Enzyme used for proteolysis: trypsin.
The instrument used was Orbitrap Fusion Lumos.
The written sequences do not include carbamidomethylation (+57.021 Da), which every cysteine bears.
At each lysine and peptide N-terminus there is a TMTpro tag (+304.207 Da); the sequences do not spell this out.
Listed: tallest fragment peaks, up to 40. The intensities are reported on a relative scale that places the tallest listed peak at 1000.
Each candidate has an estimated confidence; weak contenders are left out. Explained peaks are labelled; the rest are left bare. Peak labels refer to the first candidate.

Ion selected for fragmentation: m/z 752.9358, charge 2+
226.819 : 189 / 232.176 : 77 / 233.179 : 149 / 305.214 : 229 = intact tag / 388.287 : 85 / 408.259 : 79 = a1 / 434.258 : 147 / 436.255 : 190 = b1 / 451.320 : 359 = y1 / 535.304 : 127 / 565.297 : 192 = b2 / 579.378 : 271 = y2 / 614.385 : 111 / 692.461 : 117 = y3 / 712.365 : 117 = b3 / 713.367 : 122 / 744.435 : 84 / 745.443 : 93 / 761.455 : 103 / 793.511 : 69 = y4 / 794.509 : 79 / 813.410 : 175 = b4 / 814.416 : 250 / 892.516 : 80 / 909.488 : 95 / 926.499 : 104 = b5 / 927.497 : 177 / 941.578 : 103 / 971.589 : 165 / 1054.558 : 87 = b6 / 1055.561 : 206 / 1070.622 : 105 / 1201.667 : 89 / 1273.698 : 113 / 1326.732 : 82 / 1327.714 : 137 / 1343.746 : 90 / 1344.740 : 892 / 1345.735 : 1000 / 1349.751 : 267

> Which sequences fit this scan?
MEFTIQK, probability 99%